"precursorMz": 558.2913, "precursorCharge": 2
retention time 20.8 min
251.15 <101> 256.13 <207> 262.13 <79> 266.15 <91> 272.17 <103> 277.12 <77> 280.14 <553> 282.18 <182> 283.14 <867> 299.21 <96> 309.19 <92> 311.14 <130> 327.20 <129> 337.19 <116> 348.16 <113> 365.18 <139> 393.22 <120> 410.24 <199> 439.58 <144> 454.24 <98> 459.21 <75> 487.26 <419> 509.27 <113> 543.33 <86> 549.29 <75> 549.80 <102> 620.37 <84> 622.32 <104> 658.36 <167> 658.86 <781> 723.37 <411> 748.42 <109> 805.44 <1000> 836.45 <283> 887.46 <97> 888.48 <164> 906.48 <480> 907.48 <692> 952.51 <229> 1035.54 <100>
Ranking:
1) YFGGASLSSVK, very likely, 90%
Mods: none
Formula: C51H78N12O16
Share of listed intensity explained: 28%
Bonds covered: 4 of 10
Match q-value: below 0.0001
From protein: Lipoprotein (MXAN_1162, Q1DD51)
Protein positions: 1103-1113
Taxon: Myxococcus xanthus
Neutral mass: 1114.568 Da
Annotation: y6 = 620.37; y8 +GA = 748.42; y9 +G = 805.44; y10 +F = 952.51; b2 +YF = 311.14; a2 = 283.14; precursor-H2O^2 = 549.29; precursor-H2O^2 M+1 = 549.80

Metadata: Taxonomy: Myxococcus xanthus DK 1622. Enzyme: trypsin. Instrument and fragmentation method: Orbitrap Exploris 480, HCD.